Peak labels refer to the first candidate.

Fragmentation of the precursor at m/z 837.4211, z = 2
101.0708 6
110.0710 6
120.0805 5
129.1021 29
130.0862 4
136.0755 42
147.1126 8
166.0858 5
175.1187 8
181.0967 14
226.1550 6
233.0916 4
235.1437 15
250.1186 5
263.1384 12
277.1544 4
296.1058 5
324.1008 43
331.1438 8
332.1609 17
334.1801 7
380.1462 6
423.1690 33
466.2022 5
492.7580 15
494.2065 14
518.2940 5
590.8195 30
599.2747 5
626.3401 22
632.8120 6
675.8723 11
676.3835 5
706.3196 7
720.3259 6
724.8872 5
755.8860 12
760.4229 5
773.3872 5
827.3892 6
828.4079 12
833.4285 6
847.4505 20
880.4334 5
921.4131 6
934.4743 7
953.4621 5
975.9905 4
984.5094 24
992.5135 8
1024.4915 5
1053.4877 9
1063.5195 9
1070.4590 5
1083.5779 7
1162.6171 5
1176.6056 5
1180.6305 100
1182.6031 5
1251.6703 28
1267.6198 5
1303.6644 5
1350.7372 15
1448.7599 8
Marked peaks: 110.0710 imm. H, 136.0755 imm. Y, 175.1187 y1, 296.1058 a2, 324.1008 b2, 331.1438 int. C(+57.02)VA, 423.1690 b3, 492.7580 y8++, 494.2065 b4, 518.2940 y4, 590.8195 y10++, 626.3401 y11++, 675.8723 y12++, 755.8860 y13++, 760.4229 y6, 827.3892 b7, 828.4079 prec-H2O++, 847.4505 y7, 984.5094 y8, 1083.5779 y9, 1162.6171 y10-H2O, 1180.6305 y10, 1251.6703 y11, 1350.7372 y12
Peptide call: YC(+57.02)VAPVHSLEEITR [very strong, 99%]
Theoretical neutral mass: 1672.8243 Da; Share of listed intensity explained: 62%; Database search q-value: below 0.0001; Measured neutral mass: 1672.828 Da; Order taken from the database: L9-E10, E11-T13

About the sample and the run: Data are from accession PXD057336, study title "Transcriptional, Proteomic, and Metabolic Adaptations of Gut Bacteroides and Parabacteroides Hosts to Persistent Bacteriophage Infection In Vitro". The proteins were cleaved with trypsin. Fragmentation: HCD; instrument: Orbitrap Exploris 480.